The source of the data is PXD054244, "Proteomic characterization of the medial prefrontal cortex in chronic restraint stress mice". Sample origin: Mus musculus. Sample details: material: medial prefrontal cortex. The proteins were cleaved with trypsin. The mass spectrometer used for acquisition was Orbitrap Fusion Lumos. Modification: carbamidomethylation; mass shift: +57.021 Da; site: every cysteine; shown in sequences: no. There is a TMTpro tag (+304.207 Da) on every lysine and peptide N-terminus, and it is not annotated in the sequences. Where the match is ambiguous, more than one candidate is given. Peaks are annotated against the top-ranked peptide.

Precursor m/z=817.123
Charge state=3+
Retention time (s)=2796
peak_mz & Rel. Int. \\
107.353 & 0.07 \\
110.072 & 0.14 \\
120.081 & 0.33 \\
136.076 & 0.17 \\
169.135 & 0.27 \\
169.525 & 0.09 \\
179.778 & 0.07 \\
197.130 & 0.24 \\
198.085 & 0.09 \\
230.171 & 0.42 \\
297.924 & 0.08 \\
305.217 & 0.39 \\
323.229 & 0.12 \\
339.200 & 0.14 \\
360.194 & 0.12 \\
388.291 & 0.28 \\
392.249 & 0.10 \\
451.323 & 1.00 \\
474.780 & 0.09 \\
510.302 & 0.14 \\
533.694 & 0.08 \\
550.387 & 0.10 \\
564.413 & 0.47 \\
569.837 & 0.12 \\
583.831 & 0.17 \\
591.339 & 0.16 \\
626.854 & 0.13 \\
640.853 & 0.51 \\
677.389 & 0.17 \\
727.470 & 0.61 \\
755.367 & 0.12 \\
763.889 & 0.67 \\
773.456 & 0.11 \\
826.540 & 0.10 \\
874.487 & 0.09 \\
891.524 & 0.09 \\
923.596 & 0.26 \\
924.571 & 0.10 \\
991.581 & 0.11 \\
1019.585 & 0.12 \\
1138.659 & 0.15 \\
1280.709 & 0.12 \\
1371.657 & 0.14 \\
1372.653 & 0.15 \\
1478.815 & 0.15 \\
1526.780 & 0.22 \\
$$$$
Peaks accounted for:
120.081 → imm F
136.076 → imm Y
169.135 → int. PV-CO
197.130 → int. PV
305.217 → tag ion
339.200 → b3(2+)
360.194 → int. PVY
451.323 → y1
474.780 → b6(2+)
510.302 → b7(2+)
564.413 → y2
583.831 → b8(2+)
640.853 → b9(2+)
677.389 → b3
727.470 → y3
755.367 → b11-NH3(2+)
763.889 → b11(2+)
773.456 → b4-NH3
826.540 → y4
891.524 → b5
923.596 → y5
1019.585 → b7
1280.709 → b9
1526.780 → b11
Plausible peptides:
1. RTDLTGAFNMDPVYLK (0.99)
Modifications: only the fixed ones
Monoisotopic mass: 2448.3332 Da
Share of listed intensity explained: 69%
Backbone bonds with an ion: 11 of 15
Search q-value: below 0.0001
Order taken from the database: R1-D3, L4-T5, M10-D11